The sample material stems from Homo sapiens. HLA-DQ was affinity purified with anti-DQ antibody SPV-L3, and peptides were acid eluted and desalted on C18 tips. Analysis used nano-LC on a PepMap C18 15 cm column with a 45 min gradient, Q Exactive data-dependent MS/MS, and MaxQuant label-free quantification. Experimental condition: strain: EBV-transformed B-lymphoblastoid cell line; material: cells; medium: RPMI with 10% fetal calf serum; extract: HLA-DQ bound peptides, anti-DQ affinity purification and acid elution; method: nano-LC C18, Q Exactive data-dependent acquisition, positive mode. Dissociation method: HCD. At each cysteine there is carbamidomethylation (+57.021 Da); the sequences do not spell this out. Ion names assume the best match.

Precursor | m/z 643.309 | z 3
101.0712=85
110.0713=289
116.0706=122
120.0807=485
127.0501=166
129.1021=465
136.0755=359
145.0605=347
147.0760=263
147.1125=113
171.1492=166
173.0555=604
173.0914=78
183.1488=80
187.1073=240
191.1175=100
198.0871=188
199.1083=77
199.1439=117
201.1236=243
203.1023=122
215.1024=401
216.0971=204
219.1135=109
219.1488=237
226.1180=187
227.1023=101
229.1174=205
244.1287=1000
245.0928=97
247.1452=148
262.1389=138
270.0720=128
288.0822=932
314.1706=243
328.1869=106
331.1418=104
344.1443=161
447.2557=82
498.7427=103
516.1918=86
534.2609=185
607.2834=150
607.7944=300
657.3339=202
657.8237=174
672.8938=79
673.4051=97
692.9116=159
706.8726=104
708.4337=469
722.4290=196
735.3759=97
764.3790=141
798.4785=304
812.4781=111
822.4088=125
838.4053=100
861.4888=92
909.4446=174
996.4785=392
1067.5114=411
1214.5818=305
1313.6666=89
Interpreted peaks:
mz,ion
147.1125,y1
262.1389,y2
447.2557,y4
607.2834,y5
735.3759,y6
822.4088,y7
909.4446,y8
996.4785,y9
498.7427,y9 2+
1067.5114,y10
534.2609,y10 2+
1214.5818,y11
607.7944,y11 2+
1313.6666,y12
657.3339,y12 2+
764.3790,y14 2+
173.0555,b2
288.0822,b3
516.1918,b5
129.1021,y1-H2O
244.1287,y2-H2O
187.1073,y3-NH3 2+
270.0720,b3-H2O
145.0605,a2
171.1492,internal VV-CO
191.1175,internal FA-CO
199.1439,internal VV
201.1236,internal DL-CO
215.1024,internal DV
219.1135,internal FA
219.1488,internal VF-CO
229.1174,internal DL
247.1452,internal VF
314.1706,internal DVV
328.1869,internal LDV
344.1443,internal DLD
120.0807,imm. F
Assignment: DGDLDVVFASSSKCGKDK [0.99]
Mods: only the fixed ones
Chemical formula: C80H130N22O31S
Theoretical neutral mass: 1926.8993 Da
Intensity explained: 68%
Bond coverage: 15 of 17
Order not fixed by the main ion series: D1-G2, G15-K16